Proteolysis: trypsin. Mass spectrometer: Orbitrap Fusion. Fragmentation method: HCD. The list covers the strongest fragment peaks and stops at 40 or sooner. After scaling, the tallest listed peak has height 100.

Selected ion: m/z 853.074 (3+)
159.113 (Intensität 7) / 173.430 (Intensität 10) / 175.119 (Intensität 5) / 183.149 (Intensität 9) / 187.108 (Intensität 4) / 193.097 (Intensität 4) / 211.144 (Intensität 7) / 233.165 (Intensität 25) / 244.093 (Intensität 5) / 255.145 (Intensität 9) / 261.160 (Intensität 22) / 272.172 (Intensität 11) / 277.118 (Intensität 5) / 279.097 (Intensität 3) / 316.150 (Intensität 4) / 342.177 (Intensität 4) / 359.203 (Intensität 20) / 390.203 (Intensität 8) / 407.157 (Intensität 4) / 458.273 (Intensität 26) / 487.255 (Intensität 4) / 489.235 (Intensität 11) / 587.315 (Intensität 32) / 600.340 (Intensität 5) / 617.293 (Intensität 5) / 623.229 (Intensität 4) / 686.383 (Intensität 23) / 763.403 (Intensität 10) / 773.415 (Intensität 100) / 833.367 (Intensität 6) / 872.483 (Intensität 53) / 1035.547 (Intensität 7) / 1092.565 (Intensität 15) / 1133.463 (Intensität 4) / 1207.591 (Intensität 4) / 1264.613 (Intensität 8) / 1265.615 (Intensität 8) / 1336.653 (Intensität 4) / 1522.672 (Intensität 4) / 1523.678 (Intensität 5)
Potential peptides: {"LFEPIYDQTDGADGYVSVEVSPR": "99%"}
PTMs: none
Formula: C114H169N27O40
Intensity explained: 91%
Cleavages seen: 16 of 22
Explained peaks: 159.11 -> int. VS-CO, 175.12 -> y1, 183.15 -> int. PI-CO, 187.11 -> int. VS, 211.14 -> int. PI, 233.17 -> a2, 244.09 -> int. DQ, 255.15 -> y2-NH3, 261.16 -> b2, 272.17 -> y2, 277.12 -> int. FE, 279.10 -> int. YD, 316.15 -> int. SVE, 342.18 -> y3-NH3, 359.20 -> y3, 390.20 -> b3, 407.16 -> int. YDQ, 458.27 -> y4, 487.26 -> b4, 489.24 -> int. PIYD, 587.32 -> y5, 600.34 -> b5, 617.29 -> int. PIYDQ, 686.38 -> y6, 763.40 -> b6, 773.42 -> y7, 872.48 -> y8, 1035.55 -> y9, 1092.57 -> y10, 1207.59 -> y11, 1522.67 -> b14, 1523.68 -> b14 M+1